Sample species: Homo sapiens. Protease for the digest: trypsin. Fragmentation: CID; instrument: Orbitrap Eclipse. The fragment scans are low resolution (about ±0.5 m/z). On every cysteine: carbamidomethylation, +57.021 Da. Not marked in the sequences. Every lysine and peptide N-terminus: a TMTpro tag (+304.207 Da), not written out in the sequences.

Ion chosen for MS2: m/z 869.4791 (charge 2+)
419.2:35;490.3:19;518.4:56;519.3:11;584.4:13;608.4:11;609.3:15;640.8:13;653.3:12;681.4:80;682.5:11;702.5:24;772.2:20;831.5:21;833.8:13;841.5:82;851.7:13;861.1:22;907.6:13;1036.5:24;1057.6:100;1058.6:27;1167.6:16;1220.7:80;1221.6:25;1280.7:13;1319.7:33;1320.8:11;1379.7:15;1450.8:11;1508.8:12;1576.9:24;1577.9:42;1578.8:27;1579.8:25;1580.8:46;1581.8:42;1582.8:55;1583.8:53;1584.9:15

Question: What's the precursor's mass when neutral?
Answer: 1736.944 Da, where the mass equals 2 times (m/z − 1.00728).

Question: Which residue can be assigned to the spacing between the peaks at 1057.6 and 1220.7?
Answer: Taking the difference yields 163.1, in agreement with tyrosine (Y), residue mass 163.1.

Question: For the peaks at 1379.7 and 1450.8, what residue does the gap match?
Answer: They sit 71.1 apart, and that matches alanine (A) (residue mass 71.0).

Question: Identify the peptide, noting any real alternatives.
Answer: NVYPEEMIVALR
Reliability: 99%

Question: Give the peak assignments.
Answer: 1057.6 is y9 | 681.4 is b3 | 1220.7 is y10 | 518.4 is b2 | 419.2 is b1 | 1319.7 is y11 | 1058.6 is y9 iso1 | 1221.6 is y10 iso1 | 1036.5 is b6 | 702.5 is y6 | 831.5 is y7 | 490.3 is a2 | 1167.6 is b7 | 1379.7 is b9 | 1280.7 is b8 | 907.6 is b5 | 653.3 is a3 | 682.5 is b3 iso1 | 519.3 is b2 iso1 | 1450.8 is b10 | 1320.8 is y11 iso1

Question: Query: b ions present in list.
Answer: b1, b2, b3, b5, b6, b7, b8, b9 and b10.

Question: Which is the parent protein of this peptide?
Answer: Regulation of nuclear pre-mRNA domain-containing protein 2 (RPRD2, Q5VT52), residues 131 to 142.

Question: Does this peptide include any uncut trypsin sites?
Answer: None were missed.